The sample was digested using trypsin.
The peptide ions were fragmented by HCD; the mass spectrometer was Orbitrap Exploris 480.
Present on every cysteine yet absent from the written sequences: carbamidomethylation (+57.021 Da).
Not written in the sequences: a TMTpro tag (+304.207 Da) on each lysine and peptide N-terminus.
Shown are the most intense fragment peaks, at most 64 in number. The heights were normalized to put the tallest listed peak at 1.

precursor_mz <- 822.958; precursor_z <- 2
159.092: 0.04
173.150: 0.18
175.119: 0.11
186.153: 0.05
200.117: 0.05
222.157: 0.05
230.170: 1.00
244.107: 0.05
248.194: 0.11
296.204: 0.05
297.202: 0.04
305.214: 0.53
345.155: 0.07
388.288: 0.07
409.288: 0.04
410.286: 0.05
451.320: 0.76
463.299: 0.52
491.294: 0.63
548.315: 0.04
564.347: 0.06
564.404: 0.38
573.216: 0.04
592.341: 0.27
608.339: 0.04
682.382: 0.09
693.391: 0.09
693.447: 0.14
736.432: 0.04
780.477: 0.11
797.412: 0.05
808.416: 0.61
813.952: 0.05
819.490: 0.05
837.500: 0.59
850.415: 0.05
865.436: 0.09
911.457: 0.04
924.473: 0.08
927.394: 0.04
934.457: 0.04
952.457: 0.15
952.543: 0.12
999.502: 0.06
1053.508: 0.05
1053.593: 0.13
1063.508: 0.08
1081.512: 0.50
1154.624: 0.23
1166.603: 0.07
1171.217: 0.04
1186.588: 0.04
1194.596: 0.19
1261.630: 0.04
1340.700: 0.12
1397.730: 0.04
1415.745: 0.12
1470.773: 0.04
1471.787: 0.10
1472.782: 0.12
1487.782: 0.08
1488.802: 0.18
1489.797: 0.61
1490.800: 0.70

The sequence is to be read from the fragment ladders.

From precursor m/z 822.958 and charge 2+, the neutral mass comes to 1643.901 Da.

y series, read from the C-terminus, beginning at water plus a proton (19.018):
y1 451.320: +432.302 = K(+304.21)
y2 564.404: +113.084 = L/I
y3 693.447: +129.043 = E
y4 780.477: +87.030 = S
y5 837.500: +57.023 = G
y? 1154.624: +317.124 = a gap consistent with M + W
End of the y ladder to MH+: 490.28 = W with the terminal +304.21

b ladder as read from the N-terminus, with a proton (1.007) as the base:
b1 491.294: +490.287 = W with the terminal +304.21
b2 592.341: +101.047 = T
b3 693.391: +101.050 = T
b4 808.416: +115.025 = D
b5 865.436: +57.020 = G
b7 1081.512: +216.076 = a gap consistent with D + T, or E + S
b8 1194.596: +113.084 = L/I
From the final b ion to the full peptide (MH+, water subtracted): 432.30 = K(+304.21)

The sequence assigned to this spectrum is WTTDGSEIK, and its computed mass is 1643.902 Da. Note that the steps do not separate L from I.

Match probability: 0.99
Ion assignments:
y1 +K: 451.320
y2 +I: 564.404
y3 +E: 693.447
y4 +S: 780.477
y5 +G: 837.500
y8 +TTD: 1154.624
b1 +W: 491.294
b2 +T: 592.341
b3 +T: 693.391
b4 +D: 808.416
b5 +G: 865.436
b7 +SE: 1081.512
b8 +I: 1194.596
y5-18: 819.490
b6-18: 934.457
b7-18: 1063.508
a1: 463.299
a2: 564.347
a8: 1166.603
parent-18^2: 813.952
immonium W: 159.092
tag ion: 305.214